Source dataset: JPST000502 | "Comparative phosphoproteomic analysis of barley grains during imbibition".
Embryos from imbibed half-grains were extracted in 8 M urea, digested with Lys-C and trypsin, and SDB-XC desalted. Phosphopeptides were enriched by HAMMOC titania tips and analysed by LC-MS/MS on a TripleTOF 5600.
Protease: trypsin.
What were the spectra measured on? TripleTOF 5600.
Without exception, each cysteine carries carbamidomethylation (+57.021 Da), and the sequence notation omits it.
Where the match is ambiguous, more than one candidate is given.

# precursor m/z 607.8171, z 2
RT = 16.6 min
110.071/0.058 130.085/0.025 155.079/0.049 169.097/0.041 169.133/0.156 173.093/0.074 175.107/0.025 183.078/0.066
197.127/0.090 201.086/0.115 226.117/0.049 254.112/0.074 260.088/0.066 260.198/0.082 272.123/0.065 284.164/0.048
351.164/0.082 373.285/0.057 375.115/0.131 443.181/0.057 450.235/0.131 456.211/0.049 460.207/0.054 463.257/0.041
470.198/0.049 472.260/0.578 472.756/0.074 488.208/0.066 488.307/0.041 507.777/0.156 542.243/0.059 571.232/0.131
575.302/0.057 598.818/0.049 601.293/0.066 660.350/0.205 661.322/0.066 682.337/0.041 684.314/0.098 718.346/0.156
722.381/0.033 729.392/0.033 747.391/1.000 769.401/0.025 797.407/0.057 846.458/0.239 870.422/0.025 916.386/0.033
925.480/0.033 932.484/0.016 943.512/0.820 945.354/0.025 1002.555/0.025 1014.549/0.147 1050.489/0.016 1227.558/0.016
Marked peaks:
y1-NH3 130.085
int(AP) 169.097
int(PV-CO) 169.133
a2 173.093
b2-H2O 183.078
int(PV) 197.127
b2 201.086
b3-H2O 254.112
int(SGD) 260.088
y2 260.198
b3 272.123
b4-H2O 351.164
y3 373.285
int(SGDD) 375.115
b5-H2O 450.235
int(PVSGD) 456.211
y9-H2O++ 463.257
y9++ 472.260
y4 488.307
y10++ 507.777
precursor-H2O++ 598.818
y6 660.350
y7 747.391
y8 846.458
y9 943.512
y10 1014.549
Best candidate: EAAPVSGDDLLK
Assignment confidence: 0.99
PTMs: none; Chemical formula: C52H87N13O20; Theoretical neutral mass: 1213.6190 Da; Mass error: +0.5 ppm; Cleavages seen: 8 of 11; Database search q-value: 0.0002; Neutral mass: 1213.620 Da